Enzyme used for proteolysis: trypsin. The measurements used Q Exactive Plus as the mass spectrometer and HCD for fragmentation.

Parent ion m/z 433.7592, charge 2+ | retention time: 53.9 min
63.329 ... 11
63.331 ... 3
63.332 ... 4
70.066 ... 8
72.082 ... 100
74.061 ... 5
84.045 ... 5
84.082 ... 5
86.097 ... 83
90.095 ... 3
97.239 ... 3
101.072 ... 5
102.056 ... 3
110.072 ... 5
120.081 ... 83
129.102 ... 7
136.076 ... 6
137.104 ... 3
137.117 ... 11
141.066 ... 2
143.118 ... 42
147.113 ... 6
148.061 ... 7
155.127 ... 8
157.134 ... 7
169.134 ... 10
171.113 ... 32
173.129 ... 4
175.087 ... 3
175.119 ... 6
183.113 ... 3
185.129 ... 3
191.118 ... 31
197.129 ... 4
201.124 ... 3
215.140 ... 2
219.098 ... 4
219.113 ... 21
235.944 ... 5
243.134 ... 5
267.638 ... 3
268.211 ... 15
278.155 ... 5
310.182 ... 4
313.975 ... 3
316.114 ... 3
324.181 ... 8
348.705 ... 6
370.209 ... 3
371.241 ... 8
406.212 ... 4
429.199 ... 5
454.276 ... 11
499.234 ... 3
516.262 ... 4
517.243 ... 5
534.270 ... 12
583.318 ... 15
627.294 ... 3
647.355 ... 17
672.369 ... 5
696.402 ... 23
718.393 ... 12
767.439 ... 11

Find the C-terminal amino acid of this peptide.
The residue is lysine (K).

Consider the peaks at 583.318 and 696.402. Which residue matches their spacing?
Measured gap 113.084 versus residue mass 113.084: a match to leucine or isoleucine (L/I).

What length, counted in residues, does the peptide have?
8 residues long.

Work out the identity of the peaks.
155.127 [y(1)], 268.211 [y(2)], 454.276 [y(4)], 583.318 [y(5)], 696.402 [y(6)], 348.705 [y(6)^2+], 767.439 [y(7)], 171.113 [b(2)], 137.117 [y(1)-H2O], 143.118 [a(2)], 157.134 [int(AI-CO)], 185.129 [int(AI)], 215.140 [int(IE-CO)], 243.134 [int(IE)], 316.114 [int(EAD)], 429.199 [int(IEAD)], 72.082 [immonium V], 84.045 [immonium E-H2O], 86.097 [immonium L/I], 102.056 [immonium E]

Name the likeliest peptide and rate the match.
VAIEADLK[+8.0142] (99%)